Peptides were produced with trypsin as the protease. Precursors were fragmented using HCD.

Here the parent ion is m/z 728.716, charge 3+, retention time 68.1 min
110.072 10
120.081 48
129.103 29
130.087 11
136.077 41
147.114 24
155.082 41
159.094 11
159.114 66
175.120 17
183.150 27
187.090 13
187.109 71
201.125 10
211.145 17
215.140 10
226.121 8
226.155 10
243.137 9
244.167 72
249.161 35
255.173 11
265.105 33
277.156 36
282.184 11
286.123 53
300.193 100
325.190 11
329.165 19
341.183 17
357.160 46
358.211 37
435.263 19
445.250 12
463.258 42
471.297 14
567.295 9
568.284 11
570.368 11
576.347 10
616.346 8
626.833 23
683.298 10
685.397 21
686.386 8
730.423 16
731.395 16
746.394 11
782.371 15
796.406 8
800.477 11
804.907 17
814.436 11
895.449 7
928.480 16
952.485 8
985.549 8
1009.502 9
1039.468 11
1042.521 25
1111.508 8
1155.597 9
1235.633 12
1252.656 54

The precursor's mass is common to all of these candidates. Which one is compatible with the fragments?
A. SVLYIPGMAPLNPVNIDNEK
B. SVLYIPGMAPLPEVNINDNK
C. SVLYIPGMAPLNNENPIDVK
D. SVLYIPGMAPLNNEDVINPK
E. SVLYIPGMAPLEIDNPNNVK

SVLYIPGMAPLNNEDVINPK, listed as D. Matched b and y fragment ions: 12 for A, 11 for B, 14 for C, 18 for D and 11 for E.

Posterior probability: 0.99
Fragment assignments: b3 at 300.193 | y2 at 244.167 | b2 at 187.109 | a2 at 159.114 | y11 at 1252.656 | int. PGM at 286.123 | int. PGMA at 357.160 | b4 at 463.258 | imm Y at 136.077 | int. PG at 155.082 | y3 at 358.211 | int. LY at 277.156 | int. LY-CO at 249.161 | y1-H2O at 129.103 | int. IP-CO at 183.150 | y9 at 1042.521 | y1 at 147.114 | y11++ at 626.833 | y6 at 685.397 | a4 at 435.263 | y15++ at 804.907 | y3-NH3 at 341.183 | int. IP at 211.145 | b7 at 730.423 | y8 at 928.480 | y4 at 471.297 | y11-NH3 at 1235.633 | b4-H2O at 445.250 | int. PLN at 325.190 | y1-NH3 at 130.087 | b3-H2O at 282.184 | y7 at 814.436 | y5 at 570.368 | y2-H2O at 226.155 | b5 at 576.347 | y10 at 1155.597 | y15-NH3++ at 796.406